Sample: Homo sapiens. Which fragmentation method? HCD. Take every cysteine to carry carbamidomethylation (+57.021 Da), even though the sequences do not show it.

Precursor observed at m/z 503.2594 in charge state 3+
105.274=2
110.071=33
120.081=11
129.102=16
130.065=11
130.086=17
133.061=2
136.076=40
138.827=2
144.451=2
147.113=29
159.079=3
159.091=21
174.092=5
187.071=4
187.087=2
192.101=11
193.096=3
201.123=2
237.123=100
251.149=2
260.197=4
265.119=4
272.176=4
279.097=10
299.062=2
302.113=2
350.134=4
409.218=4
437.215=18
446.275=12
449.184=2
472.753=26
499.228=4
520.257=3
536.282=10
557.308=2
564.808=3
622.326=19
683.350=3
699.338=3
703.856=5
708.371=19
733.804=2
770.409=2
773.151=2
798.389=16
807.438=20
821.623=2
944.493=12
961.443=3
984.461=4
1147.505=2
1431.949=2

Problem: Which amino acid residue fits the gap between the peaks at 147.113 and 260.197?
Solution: For a gap of 113.084, the match is leucine or isoleucine (L/I), with residue mass 113.084.

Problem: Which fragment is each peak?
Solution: 147.113 is y1, 260.197 is y2, 446.275 is y3, 708.371 is y5, 807.438 is y6, 944.493 is y7, 472.753 is y7^2, 564.808 is y9^2, 622.326 is y10^2, 703.856 is y11^2, 265.119 is b2, 129.102 is y1-H2O, 130.086 is y1-NH3, 237.123 is a2, 187.071 is internal-DA, 251.149 is internal-LH, 279.097 is internal-YD, 302.113 is internal-DW, 350.134 is internal-YDA, 437.215 is internal-DALH, 449.184 is internal-FDW, 499.228 is internal-HVFD, 110.071 is imm H, 120.081 is imm F, 136.076 is imm Y, 159.091 is imm W

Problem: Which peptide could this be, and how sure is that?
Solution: TYDALHVFDWIK
Estimated confidence: 0.99